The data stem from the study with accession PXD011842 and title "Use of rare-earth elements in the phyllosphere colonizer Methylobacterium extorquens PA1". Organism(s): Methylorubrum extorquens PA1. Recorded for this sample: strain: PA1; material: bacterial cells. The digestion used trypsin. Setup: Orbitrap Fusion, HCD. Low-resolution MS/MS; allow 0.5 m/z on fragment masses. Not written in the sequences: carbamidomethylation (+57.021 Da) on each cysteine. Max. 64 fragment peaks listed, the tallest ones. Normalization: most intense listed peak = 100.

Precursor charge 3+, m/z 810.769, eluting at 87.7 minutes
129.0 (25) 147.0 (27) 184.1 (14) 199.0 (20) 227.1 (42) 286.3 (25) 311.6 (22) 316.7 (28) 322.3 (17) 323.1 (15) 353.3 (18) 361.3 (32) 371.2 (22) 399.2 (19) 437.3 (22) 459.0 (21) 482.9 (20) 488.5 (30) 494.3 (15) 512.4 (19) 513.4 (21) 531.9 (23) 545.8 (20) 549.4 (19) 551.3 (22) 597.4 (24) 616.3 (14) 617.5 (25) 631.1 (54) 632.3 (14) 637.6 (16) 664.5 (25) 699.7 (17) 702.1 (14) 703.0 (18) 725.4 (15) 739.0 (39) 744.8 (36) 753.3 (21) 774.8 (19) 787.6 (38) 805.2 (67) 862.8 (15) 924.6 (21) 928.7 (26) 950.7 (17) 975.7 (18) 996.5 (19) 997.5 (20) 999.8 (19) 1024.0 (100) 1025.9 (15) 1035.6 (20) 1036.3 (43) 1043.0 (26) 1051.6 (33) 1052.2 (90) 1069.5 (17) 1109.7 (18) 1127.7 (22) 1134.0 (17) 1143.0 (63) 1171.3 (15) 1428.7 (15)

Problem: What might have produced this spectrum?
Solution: AGAEGPFKGLIEGIDLTERDLTK, probability 0.99

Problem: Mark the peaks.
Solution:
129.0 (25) [b2] 147.0 (27) [y1] 184.1 (14) [?] 199.0 (20) [?] 227.1 (42) [?] 286.3 (25) [?] 311.6 (22) [?] 316.7 (28) [y5²⁺] 322.3 (17) [?] 323.1 (15) [?] 353.3 (18) [?] 361.3 (32) [y3] 371.2 (22) [?] 399.2 (19) [?] 437.3 (22) [?] 459.0 (21) [?] 482.9 (20) [?] 488.5 (30) [y8²⁺] 494.3 (15) [?] 512.4 (19) [b11-H2O²⁺] 513.4 (21) [?] 531.9 (23) [?] 545.8 (20) [y9²⁺] 549.4 (19) [?] 551.3 (22) [?] 597.4 (24) [?] 616.3 (14) [?] 617.5 (25) [?] 631.1 (54) [y11²⁺] 632.3 (14) [?] 637.6 (16) [?] 664.5 (25) [?] 699.7 (17) [?] 702.1 (14) [?] 703.0 (18) [?] 725.4 (15) [?] 739.0 (39) [?] 744.8 (36) [y20³⁺] 753.3 (21) [?] 774.8 (19) [?] 787.6 (38) [?] 805.2 (67) [?] 862.8 (15) [?] 924.6 (21) [?] 928.7 (26) [?] 950.7 (17) [?] 975.7 (18) [y8] 996.5 (19) [?] 997.5 (20) [?] 999.8 (19) [?] 1024.0 (100) [?] 1025.9 (15) [?] 1035.6 (20) [b20²⁺] 1036.3 (43) [?] 1043.0 (26) [?] 1051.6 (33) [y19²⁺] 1052.2 (90) [?] 1069.5 (17) [?] 1109.7 (18) [?] 1127.7 (22) [?] 1134.0 (17) [?] 1143.0 (63) [b22²⁺] 1171.3 (15) [y22-H2O²⁺] 1428.7 (15) [?]

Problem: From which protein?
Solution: Protein GrpE (grpE, B7L041), residues 102 to 124.